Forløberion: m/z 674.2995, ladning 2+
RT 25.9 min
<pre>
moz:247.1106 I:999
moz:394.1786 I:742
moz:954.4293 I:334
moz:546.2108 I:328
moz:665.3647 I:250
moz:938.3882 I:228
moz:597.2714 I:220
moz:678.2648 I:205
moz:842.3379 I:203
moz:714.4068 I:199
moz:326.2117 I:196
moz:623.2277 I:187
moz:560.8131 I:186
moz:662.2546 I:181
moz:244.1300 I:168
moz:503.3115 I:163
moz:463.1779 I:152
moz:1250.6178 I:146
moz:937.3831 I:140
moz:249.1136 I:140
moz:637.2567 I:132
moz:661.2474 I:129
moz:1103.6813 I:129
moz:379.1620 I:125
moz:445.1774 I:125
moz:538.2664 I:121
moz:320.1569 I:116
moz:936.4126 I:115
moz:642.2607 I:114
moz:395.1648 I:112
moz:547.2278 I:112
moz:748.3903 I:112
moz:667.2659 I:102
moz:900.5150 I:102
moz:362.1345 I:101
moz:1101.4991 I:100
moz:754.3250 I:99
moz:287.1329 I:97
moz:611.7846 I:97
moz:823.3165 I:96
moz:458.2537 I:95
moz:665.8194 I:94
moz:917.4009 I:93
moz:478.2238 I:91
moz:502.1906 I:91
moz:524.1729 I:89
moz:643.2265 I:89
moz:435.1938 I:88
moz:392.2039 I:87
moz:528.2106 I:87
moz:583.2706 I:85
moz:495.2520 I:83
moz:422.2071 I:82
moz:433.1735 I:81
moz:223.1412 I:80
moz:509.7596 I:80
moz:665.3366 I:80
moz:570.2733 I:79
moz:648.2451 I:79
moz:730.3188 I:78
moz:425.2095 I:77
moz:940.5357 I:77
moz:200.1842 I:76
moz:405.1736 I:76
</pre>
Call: EDFATNYIFPM, probability 0.60
Identified fragments:
| m/z | ion |
|---|---|
| 247.1106 | y2 |
| 287.1329 | internal ATN |
| 320.1569 | internal FAT |
| 379.1620 | internal TNY |
| 394.1786 | y3 |
| 445.1774 | b4-H2O |
| 463.1779 | b4 |
| 538.2664 | internal NYIF |
| 546.2108 | b5-H2O |
| 661.2474 | b6-NH3 |
| 678.2648 | b6 |
| 823.3165 | b7-H2O |
| 936.4126 | b8-H2O |
| 937.3831 | b8-NH3 |
| 954.4293 | b8 |
| 1101.4991 | b9 |

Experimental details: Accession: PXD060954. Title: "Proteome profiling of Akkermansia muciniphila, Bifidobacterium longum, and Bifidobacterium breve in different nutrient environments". Species of origin: Akkermansia muciniphila ATCC BAA-835. Recorded for this sample: strain: ATCC BAA-835; treatment: monoculture; medium: BHI base medium; material: cell pellet; time: 24 h. The peptides come from proteins digested with trypsin. The experiment used timsTOF Pro as its mass spectrometer.